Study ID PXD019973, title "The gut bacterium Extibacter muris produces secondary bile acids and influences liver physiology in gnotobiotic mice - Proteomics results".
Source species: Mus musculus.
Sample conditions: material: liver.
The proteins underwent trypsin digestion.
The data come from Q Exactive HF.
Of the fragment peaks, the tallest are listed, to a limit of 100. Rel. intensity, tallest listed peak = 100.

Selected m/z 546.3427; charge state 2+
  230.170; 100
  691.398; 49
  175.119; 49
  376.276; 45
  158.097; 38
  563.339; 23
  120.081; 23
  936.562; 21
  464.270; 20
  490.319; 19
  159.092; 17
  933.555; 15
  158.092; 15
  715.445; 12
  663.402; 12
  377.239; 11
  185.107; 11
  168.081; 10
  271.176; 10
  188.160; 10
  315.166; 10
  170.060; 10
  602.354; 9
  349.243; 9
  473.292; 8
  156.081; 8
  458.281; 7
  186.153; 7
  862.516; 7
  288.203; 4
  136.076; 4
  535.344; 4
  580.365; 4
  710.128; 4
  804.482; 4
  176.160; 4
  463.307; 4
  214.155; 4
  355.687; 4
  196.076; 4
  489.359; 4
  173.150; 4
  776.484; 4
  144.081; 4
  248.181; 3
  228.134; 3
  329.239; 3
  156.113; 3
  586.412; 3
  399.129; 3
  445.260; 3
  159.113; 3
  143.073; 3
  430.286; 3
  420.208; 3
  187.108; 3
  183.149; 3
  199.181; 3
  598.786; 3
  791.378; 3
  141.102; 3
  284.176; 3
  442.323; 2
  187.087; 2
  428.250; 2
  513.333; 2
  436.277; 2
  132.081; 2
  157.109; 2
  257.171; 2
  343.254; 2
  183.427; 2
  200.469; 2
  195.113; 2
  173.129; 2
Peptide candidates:
1. (tmt)-FSVQILR	probable, 95%
Mods: a TMT 6/10/11-plex tag on the N-terminus
Molecular formula: C48[13C]4H87N12[15N]O12
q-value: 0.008
Species: Mus musculus
Precursor neutral mass: 1090.671 Da
Annotation: y1 175.12, y2 288.20, y6 715.45, b1 377.24, b2 464.27, b3 563.34, b4 691.40, b5 804.48, y1-H2O 157.11, y1-NH3 158.09, y2-NH3 271.18, a1 349.24, a2 436.28, a3 535.34, a4 663.40, a5 776.48, internal SVQ 315.17, internal SVQI 428.25, F immonium 120.08, cleaved tag 230.17